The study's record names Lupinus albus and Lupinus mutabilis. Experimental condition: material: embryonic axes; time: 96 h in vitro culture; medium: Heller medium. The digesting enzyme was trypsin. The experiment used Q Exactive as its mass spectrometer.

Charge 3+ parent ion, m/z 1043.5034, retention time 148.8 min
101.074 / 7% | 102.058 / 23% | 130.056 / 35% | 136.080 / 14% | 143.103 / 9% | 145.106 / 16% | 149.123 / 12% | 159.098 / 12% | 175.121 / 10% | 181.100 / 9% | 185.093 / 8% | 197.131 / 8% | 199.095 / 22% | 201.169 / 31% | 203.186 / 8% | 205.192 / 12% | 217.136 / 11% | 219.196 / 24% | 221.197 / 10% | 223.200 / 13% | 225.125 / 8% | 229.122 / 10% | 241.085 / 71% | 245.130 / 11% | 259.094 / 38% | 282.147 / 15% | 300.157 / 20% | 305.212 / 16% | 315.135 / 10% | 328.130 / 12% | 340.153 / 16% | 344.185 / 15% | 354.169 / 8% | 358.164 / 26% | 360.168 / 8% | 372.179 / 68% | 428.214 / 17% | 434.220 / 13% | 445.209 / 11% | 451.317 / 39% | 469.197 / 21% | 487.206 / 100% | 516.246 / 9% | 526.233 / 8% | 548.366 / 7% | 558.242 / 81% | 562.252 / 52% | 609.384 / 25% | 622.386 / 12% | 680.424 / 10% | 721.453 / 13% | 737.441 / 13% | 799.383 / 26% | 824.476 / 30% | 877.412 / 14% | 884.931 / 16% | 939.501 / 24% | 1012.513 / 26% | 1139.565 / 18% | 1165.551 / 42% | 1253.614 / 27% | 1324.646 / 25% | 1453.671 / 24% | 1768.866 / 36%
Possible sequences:
1. [+42.0106]-SELDAQIPTTFDPFAEANAEDSGAGTK[+304.2054] (0.99)
Elemental formula: C128[13C]7H206N33[15N]O51; Theoretical neutral mass: 3127.4776 Da; Backbone bonds with an ion: 15 of 26; Neutral mass: 3127.488 Da; Order not fixed by the main ion series: S1-E2, Q6-I7, P8-D12, P13-E16, A19-E20, G25-T26
What each peak is:
241.085  b(2)-H2O
259.094  b(2)
300.157  int. LDA
305.212  tag ion
344.185  a(3)
354.169  b(3)-H2O
372.179  b(3)
428.214  int. LDAQ
445.209  int. PFAE
451.317  y(1)
469.197  b(4)-H2O
487.206  b(4)
516.246  int. PFAEA
558.242  b(5)
562.252  int. PTTFD
609.384  y(3)
680.424  y(4)
737.441  y(5)
799.383  b(7)
824.476  y(6)
884.931  y(15)++
939.501  y(7)
1139.565  y(9)
1165.551  y(20)++
1253.614  y(10)
1324.646  y(11)
1768.866  y(15)